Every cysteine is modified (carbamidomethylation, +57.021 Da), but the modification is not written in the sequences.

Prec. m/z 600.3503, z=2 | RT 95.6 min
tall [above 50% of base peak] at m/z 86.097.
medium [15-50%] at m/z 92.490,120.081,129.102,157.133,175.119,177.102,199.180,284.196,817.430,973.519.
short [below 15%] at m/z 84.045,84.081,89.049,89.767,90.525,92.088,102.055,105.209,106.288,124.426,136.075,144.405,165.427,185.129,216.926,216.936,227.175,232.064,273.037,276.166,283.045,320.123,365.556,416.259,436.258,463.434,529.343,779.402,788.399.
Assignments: 175.119 -> y1 +R; 416.259 -> y4 +GAL; 529.343 -> y5 +L; 817.430 -> y7 +CQ; 973.519 -> y9 +GV; 227.175 -> b2 +LL; 284.196 -> b3 +G; 199.180 -> a2; 157.133 -> internal AL-CO; 185.129 -> internal AL; 84.045 -> Imm-Q-NH3; 86.097 -> Imm-L/I
Match: LLGVCQLGALR
ID confidence: 99%
Modifications: only the fixed ones | Formula: C52H94N16O14S | Calculated monoisotopic mass: 1198.6856 Da | Share of listed intensity explained: 48% | Cleavages seen: 6 of 10 | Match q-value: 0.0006 | Neutral mass: 1198.686 Da

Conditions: Sample from Sparus aurata. Label-free shotgun proteomics of gilthead seabream liver to characterise the hepatic stress response. Three separate trials (overcrowding, repeated net handling with air exposure, and hypoxia) each compared a control group with a challenged group in triplicate tanks, with two fish sampled per tank. Sample conditions: material: liver; trial: net handling; time: 45 days. Digestion enzyme: trypsin. Source instrument: Q Exactive.